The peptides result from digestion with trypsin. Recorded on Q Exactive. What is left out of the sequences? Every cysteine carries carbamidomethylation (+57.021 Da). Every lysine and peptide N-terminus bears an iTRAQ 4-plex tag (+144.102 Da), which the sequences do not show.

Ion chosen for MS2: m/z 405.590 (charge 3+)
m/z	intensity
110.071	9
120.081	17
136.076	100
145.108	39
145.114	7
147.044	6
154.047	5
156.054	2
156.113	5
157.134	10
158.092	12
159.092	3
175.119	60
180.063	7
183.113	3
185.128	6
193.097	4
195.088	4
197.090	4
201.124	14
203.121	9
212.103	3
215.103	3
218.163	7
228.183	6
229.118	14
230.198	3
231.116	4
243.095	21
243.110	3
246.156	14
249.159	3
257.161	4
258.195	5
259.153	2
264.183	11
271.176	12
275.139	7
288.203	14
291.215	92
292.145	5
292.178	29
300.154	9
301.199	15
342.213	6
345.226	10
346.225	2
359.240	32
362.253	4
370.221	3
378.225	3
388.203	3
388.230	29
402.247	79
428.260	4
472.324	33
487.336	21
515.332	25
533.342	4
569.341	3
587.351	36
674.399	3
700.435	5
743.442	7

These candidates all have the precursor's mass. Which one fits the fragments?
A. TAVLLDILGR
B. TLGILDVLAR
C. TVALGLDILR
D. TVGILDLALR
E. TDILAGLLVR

D: TVGILDLALR. The b and y ion matches total 3 for A, 3 for B, 4 for C, 11 for D and 3 for E.

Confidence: almost certain
Labelled peaks:
| m/z | ion |
|---|---|
| 145.108 | cleaved tag |
| 158.092 | y1-NH3 |
| 175.119 | y1 |
| 218.163 | a1 |
| 246.156 | b1 |
| 271.176 | y2-NH3 |
| 288.203 | y2 |
| 300.154 | int DLA |
| 342.213 | y3-NH3 |
| 345.226 | b2 |
| 359.240 | y3 |
| 402.247 | b3 |
| 472.324 | y4 |
| 487.336 | a4 |
| 515.332 | b4 |
| 569.341 | y5-H2O |
| 587.351 | y5 |
| 700.435 | y6 |
| 743.442 | b6 |